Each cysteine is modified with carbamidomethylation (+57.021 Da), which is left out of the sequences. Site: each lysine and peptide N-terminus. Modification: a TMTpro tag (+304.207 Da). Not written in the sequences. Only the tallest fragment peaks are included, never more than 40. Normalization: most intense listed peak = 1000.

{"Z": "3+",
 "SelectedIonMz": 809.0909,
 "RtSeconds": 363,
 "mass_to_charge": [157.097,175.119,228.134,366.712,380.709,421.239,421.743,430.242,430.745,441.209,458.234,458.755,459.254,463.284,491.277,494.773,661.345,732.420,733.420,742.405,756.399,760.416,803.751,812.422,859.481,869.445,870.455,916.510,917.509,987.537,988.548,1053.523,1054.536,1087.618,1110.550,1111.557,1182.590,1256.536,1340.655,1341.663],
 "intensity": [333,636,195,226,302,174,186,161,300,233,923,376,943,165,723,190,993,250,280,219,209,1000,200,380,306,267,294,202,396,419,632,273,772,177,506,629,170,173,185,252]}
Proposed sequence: GEP[+15.9949]GVVGAVGTAGPSGPSGLPGER - leaning
Measured neutral mass: 2424.251 Da
Assigned peaks: 760.416: b5, 661.345: b4, 458.234: y4, 491.277: b2, 175.119: y1, 1111.557: y12 isotope, 1110.550: y12, 987.537: b8, 812.422: y8, 157.097: int. GV, 859.481: b6, 870.455: y9 isotope, 1053.523: y11, 869.445: y9, 732.420: a5, 441.209: y4-17, 742.405: b5-18, 916.510: b7, 228.134: int. VGA, 463.284: a2

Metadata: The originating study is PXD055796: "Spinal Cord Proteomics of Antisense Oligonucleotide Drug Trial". The sample derives from Homo sapiens. Experimental condition: run type: fraction series; material: spinal cord tissue; extract: high-pH reversed-phase peptide fraction; fraction: 60. Digested with trypsin. Fragment spectra were generated by HCD and measured on Orbitrap Astral.